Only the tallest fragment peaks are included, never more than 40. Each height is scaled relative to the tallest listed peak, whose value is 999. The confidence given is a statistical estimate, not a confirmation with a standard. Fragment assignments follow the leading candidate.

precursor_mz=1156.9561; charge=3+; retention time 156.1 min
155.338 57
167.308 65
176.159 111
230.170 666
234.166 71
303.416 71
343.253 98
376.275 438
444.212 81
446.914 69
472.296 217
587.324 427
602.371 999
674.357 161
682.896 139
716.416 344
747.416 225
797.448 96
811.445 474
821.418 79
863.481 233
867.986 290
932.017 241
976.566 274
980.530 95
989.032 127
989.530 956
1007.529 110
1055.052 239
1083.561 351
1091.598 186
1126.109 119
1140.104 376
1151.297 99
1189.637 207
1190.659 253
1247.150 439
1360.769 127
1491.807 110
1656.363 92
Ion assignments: y1 +K(tmt) = 376.275; y3 +PE = 602.371; y4 +N = 716.416; y5 +F = 863.481; y6 +L = 976.566; y7 +D = 1091.598; y8 +V = 1190.659; y10 +GL = 1360.769; y11 +M = 1491.807; b1 +(tmt)-I = 343.253; b2 +E = 472.296; b3 +D = 587.324; b4 +S = 674.357; b5 +F = 821.418; b7 +SV = 1007.529; b8^2 +K(tmt) = 682.896; b9^2 +E = 747.416; b10^2 +Q = 811.445; b11^2 +L = 867.986; b12^2 +Q = 932.017; b13^2 +D = 989.530; b14^2 +M = 1055.052; b15^2 +G = 1083.561; b16^2 +L = 1140.104; b17^2 +V = 1189.637; b18^2 +D = 1247.150; b13-H2O^2 = 980.530; intact tag = 230.170
Candidates:
- (tmt)-IEDSFSVK(tmt)EQLQDMGLVDLFNPEK(tmt), 99%
PTMs: a TMT 6/10/11-plex tag on the N-terminus, a TMT 6/10/11-plex tag on K8 and a TMT 6/10/11-plex tag on K24 | Precursor error: -0.1 ppm | Bond coverage: 21 of 23 | Protein match: Serpin family C member 1 (SERPINC1, A0ABI7WBG2) | Protein positions: 402-425 | Species: Felis catus | Order not fixed by the main ion series: S6-V7, P22-E23

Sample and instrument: Taxon: Felis catus. Cleavage enzyme: trypsin. Instrument | Orbitrap Fusion Lumos.